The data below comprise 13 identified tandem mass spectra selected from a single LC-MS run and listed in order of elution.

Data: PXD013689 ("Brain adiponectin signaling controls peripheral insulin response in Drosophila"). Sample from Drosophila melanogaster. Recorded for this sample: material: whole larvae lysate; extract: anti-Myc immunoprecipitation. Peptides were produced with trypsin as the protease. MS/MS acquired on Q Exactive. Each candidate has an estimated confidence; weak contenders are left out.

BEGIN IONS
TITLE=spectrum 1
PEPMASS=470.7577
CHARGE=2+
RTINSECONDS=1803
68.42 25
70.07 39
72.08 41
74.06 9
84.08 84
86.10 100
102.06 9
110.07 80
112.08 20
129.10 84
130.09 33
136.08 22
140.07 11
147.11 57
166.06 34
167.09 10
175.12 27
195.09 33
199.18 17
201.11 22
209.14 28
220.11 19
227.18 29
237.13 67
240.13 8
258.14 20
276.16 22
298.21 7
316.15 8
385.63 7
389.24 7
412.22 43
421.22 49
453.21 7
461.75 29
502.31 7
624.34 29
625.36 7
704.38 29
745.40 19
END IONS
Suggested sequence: VHTDVIEK, 0.99
Peaks accounted for: 72.08 V immonium, 74.06 T immonium, 84.08 K-17 immonium, 86.10 L/I immonium, 102.06 E immonium, 110.07 H immonium, 129.10 y1-18, 130.09 y1-17, 147.11 y1, 209.14 a2, 237.13 b2, 258.14 y2-18, 276.16 y2, 316.15 int. TDV, 389.24 y3, 412.22 y7-18^2, 421.22 y7^2, 453.21 b4, 461.75 prec-18^2, 704.38 y6

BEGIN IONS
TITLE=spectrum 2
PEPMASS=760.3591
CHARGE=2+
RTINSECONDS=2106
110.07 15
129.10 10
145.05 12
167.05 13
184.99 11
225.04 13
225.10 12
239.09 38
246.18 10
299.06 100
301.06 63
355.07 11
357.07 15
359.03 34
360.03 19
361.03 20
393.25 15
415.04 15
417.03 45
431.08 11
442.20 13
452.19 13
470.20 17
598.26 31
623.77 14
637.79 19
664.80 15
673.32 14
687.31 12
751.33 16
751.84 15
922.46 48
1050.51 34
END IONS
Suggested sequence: SSASHQGDDKNFVK, 0.90
Peaks accounted for: 110.07 H immonium, 129.10 y1-18, 246.18 y2, 393.25 y3, 452.19 b5-18, 470.20 b5, 598.26 b6, 673.32 y12^2, 687.31 b13^2, 751.84 prec-17^2, 922.46 y8, 1050.51 y9

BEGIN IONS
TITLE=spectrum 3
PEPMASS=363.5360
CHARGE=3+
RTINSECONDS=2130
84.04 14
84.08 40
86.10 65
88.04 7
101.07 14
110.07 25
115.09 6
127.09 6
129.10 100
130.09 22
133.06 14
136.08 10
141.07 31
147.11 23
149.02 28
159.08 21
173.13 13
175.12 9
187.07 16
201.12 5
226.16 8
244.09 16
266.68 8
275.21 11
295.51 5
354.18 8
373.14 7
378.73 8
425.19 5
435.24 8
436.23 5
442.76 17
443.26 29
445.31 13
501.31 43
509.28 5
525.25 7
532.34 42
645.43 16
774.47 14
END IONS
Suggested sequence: ADQEISGLKK, 0.99
Peaks accounted for: 84.04 E-18 immonium, 84.08 K-17 immonium, 86.10 L/I immonium, 88.04 D immonium, 101.07 Q immonium, 129.10 y1-18, 130.09 y1-17, 147.11 y1, 159.08 a2, 173.13 int. IS-28, 187.07 b2, 201.12 int. IS, 244.09 int. DQ, 266.68 y5^2, 275.21 y2, 373.14 int. DQE, 378.73 y7-18^2, 442.76 y8-18^2, 443.26 y8-17^2, 445.31 y4, 509.28 y9^2, 532.34 y5, 645.43 y6, 774.47 y7

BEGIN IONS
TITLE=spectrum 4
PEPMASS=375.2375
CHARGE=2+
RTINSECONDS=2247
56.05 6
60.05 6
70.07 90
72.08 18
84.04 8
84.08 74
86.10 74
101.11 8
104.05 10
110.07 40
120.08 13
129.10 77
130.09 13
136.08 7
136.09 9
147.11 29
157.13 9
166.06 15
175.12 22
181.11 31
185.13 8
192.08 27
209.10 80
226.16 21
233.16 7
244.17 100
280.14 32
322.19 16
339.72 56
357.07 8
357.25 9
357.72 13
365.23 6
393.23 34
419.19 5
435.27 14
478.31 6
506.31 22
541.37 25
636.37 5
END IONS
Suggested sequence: AHALLPK, 0.99
Peaks accounted for: 70.07 P immonium, 84.08 K-17 immonium, 86.10 L/I immonium, 101.11 K immonium, 110.07 H immonium, 129.10 y1-18, 130.09 y1-17, 147.11 y1, 157.13 int. AL-28, 181.11 a2, 185.13 int. AL, 209.10 b2, 226.16 y2-18, 244.17 y2, 280.14 b3, 322.19 int. HAL, 339.72 y6^2, 357.25 y3, 365.23 a4, 393.23 b4, 435.27 int. HALL, 478.31 a5, 506.31 b5, 541.37 y5

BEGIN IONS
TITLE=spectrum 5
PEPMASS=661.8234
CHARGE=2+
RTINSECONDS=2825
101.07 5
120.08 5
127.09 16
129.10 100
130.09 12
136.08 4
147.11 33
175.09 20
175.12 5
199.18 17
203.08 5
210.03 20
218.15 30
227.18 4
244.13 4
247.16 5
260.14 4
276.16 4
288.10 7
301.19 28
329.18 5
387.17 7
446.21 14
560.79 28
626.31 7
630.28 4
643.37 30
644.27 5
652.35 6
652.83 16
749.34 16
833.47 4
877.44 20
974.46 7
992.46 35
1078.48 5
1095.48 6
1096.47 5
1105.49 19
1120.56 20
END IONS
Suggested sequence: AMKDKSEWEAK, 0.99
Peaks accounted for: 129.10 y1-18, 130.09 y1-17, 147.11 y1, 175.09 a2, 203.08 b2, 218.15 y2, 260.14 int. MK, 329.18 y3-18, 446.21 b4, 560.79 y9^2, 626.31 y10^2, 652.83 prec-18^2, 749.34 y6, 877.44 y7, 974.46 y8-18, 992.46 y8, 1105.49 b9, 1120.56 y9

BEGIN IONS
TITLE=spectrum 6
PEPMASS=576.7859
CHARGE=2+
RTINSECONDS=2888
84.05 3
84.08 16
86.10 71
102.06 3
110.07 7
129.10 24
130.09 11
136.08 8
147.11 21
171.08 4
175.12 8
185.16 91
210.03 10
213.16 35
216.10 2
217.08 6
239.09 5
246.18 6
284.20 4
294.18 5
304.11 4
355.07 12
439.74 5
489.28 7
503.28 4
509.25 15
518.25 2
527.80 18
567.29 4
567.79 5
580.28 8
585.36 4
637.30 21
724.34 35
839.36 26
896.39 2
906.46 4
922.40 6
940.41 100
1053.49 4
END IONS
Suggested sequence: VITDSGAGGGYR, 0.99
Peaks accounted for: 86.10 L/I immonium, 136.08 Y immonium, 175.12 y1, 185.16 a2, 213.16 b2, 216.10 int. SGA, 217.08 int. TD, 304.11 int. TDS, 509.25 y5, 518.25 y11-18^2, 580.28 y6, 637.30 y7, 724.34 y8, 839.36 y9, 922.40 y10-18, 940.41 y10, 1053.49 y11

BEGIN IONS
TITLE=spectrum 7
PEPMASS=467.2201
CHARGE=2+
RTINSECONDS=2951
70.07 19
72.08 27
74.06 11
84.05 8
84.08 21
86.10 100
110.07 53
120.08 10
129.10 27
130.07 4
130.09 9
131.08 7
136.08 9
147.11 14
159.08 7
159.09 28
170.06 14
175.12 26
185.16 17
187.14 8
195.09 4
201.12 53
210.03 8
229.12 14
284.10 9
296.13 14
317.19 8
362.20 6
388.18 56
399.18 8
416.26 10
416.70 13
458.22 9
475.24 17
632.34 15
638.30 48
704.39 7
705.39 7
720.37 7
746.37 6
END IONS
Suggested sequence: TGHYNWR, 0.98
Peaks accounted for: 74.06 a1, 110.07 H immonium, 131.08 a2, 136.08 Y immonium, 159.08 b2, 159.09 W immonium, 175.12 y1, 195.09 int. GH, 296.13 b3, 388.18 y5^2, 416.70 y6^2, 458.22 prec-18^2, 475.24 y3, 638.30 y4

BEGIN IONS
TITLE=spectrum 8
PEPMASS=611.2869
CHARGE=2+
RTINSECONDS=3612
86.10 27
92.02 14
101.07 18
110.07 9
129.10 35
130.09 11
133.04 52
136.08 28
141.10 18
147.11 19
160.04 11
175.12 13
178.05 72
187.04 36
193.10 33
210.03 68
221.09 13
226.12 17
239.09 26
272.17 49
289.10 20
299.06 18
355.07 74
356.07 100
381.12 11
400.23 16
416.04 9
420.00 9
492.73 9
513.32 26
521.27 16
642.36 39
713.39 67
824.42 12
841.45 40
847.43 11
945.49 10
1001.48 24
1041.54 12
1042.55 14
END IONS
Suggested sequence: GYC[+57.0215]QAELQPR, 0.99
Peaks accounted for: 86.10 L/I immonium, 101.07 Q immonium, 133.04 C(cam) immonium, 136.08 Y immonium, 175.12 y1, 193.10 a2, 221.09 b2, 272.17 y2, 381.12 b3, 400.23 y3, 492.73 y8-17^2, 513.32 y4, 642.36 y5, 713.39 y6, 824.42 y7-17, 841.45 y7, 1001.48 y8

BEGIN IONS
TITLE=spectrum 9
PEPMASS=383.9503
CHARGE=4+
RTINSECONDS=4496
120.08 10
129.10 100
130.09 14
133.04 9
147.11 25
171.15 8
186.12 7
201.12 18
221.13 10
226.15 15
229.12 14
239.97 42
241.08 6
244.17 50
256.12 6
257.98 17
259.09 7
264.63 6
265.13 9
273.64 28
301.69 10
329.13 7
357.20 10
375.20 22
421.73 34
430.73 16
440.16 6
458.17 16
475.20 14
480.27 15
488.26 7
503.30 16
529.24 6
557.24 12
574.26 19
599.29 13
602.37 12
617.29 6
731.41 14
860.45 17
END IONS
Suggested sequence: C[+57.0215]GKEVVEEVKMPK, 0.99
Peaks accounted for: 129.10 y1-18, 130.09 y1-17, 133.04 a1, 147.11 y1, 186.12 int. GK, 201.12 int. EV-28, 226.15 y2-18, 229.12 int. EV, 241.08 int. EE-18, 244.17 y2, 259.09 int. EE, 301.69 y5^2, 329.13 b3-17, 357.20 y6-18^2, 375.20 y3, 421.73 y7-18^2, 430.73 y7^2, 458.17 b4-17, 475.20 b4, 480.27 y8^2, 488.26 int. EVKM, 503.30 y4, 557.24 b5-17, 574.26 b5, 602.37 y5, 731.41 y6, 860.45 y7

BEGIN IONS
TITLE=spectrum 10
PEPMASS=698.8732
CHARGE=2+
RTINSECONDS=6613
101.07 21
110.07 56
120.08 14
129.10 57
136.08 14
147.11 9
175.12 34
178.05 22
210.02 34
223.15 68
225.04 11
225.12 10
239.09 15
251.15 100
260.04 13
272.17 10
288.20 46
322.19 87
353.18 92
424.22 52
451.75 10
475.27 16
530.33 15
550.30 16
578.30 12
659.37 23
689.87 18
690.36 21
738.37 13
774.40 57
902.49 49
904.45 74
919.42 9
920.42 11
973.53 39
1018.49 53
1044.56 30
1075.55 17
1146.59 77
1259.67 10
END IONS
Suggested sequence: [-17.0265]-QLQAAKDELELR, 0.99
Peaks accounted for: 101.07 Q immonium, 175.12 y1, 225.12 b2, 288.20 y2, 353.18 b3, 424.22 b4, 451.75 y7^2, 530.33 y4, 578.30 y10-17^2, 659.37 y5, 689.87 prec-18^2, 690.36 prec-17^2, 738.37 b7, 774.40 y6, 902.49 y7, 973.53 y8, 1044.56 y9
Probable co-eluting peptide: HLKNPAADLDFR, 2+, precursor 698.87. Ions: 251.15 b2, 322.19 y2, 550.30 y4, 904.45 y8, 1018.49 y9, 1075.55 b10, 1146.59 y10, 1259.67 y11

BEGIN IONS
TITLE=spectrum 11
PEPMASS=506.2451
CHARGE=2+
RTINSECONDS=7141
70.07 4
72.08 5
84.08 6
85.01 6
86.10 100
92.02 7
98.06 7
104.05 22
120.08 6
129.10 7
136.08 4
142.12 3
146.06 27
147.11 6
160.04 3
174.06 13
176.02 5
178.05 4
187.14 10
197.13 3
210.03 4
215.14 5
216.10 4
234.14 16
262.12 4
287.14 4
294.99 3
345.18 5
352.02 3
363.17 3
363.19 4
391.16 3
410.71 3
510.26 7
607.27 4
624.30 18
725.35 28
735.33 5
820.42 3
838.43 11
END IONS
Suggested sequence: [+42.0106]-MLTNFESK, 0.99
Peaks accounted for: 84.08 K-17 immonium, 86.10 L/I immonium, 104.05 M immonium, 120.08 F immonium, 129.10 y1-18, 146.06 a1, 147.11 y1, 174.06 b1, 187.14 int. LT-28, 197.13 int. LT-18, 215.14 int. LT, 216.10 int. TN, 234.14 y2, 262.12 int. NF, 287.14 b2, 345.18 y3-18, 363.19 y3, 391.16 int. NFE, 410.71 y7-18^2, 510.26 y4, 607.27 y5-17, 624.30 y5, 725.35 y6, 820.42 y7-18, 838.43 y7

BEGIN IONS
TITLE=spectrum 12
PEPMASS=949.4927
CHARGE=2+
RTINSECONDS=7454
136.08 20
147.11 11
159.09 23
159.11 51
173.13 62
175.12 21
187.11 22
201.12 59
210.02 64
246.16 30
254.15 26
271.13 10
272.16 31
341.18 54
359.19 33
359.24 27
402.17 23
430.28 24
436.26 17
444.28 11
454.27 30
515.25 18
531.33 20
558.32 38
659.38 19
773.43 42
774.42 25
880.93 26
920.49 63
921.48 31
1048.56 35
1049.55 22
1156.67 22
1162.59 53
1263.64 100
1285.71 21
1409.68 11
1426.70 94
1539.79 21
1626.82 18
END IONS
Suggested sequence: SIASLYTNQFNQTALAR, 0.99
Peaks accounted for: 136.08 Y immonium, 173.13 a2, 175.12 y1, 201.12 b2, 246.16 y2, 254.15 b3-18, 272.16 b3, 341.18 b4-18, 359.19 b4, 359.24 y3, 430.28 y4, 454.27 b5-18, 531.33 y5, 659.38 y6, 773.43 y7, 920.49 y8, 1048.56 y9, 1162.59 y10, 1263.64 y11, 1409.68 y12-17, 1426.70 y12, 1539.79 y13, 1626.82 y14

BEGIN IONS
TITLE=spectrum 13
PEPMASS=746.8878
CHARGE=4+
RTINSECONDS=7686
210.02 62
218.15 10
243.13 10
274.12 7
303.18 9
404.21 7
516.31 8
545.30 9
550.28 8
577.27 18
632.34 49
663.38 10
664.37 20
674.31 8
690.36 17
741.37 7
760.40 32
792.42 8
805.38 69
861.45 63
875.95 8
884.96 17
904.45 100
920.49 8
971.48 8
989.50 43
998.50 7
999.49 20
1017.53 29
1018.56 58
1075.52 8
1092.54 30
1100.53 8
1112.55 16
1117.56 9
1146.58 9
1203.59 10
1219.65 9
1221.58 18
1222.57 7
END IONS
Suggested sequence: KQLEAENADLKQELSAVQQTQSELQR, 0.90
Peaks accounted for: 303.18 y2, 545.30 y4, 550.28 y9-18^2, 632.34 y5, 760.40 y6, 861.45 y7, 875.95 b16-18^2, 884.96 b16^2, 989.50 y8, 1100.53 y9-17, 1112.55 b10, 1117.56 y9